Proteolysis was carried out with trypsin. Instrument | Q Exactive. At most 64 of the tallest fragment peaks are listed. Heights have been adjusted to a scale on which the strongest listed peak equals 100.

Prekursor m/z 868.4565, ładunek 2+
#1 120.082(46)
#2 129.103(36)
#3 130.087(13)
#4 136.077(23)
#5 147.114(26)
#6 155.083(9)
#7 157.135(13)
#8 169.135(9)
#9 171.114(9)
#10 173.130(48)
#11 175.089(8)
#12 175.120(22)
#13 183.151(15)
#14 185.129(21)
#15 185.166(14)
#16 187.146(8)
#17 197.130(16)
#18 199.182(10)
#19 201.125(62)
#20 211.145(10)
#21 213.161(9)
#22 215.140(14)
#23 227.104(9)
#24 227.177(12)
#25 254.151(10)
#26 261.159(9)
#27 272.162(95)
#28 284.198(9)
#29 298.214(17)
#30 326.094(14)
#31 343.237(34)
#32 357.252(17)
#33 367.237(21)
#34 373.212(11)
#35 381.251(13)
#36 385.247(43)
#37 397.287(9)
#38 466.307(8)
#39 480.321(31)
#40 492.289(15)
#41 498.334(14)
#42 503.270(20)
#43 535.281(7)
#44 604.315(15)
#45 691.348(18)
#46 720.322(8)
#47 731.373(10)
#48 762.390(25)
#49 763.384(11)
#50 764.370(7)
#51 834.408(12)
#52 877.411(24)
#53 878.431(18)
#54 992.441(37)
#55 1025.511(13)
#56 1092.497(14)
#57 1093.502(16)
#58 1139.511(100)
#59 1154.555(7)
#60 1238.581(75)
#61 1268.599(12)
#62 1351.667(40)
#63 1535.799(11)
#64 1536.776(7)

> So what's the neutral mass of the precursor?
That works out to 1734.898 Da: (m/z − 1.00728) × 2.

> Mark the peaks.
120.082 -> immonium F; 129.103 -> y1-H2O; 130.087 -> y1-NH3; 147.114 -> y1; 157.135 -> AL-CO internal; 169.135 -> PV-CO internal; 171.114 -> VA internal; 173.130 -> a2; 185.129 -> AL internal; 185.166 -> LV-CO internal; 197.130 -> PV internal; 199.182 -> LL-CO internal; 201.125 -> b2; 213.161 -> LV internal; 227.177 -> LL internal; 254.151 -> b3-H2O; 272.162 -> b3; 284.198 -> VAL internal; 298.214 -> ALL internal; 343.237 -> y3; 357.252 -> a4; 367.237 -> b4-H2O; 385.247 -> b4; 397.287 -> VALL internal; 480.321 -> b5-H2O; 498.334 -> b5; 503.270 -> y4; 604.315 -> y5; 691.348 -> y6; 762.390 -> y7; 877.411 -> y8; 992.441 -> y9; 1139.511 -> y10; 1238.581 -> y11; 1351.667 -> y12; 1535.799 -> y14

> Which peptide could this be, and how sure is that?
{"TVALLVFDDASTC[+57.0215]PVK": "99%"}

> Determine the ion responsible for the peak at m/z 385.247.
It is b4 at m/z 385.247: the first 4 residues (TVAL), charge 1+.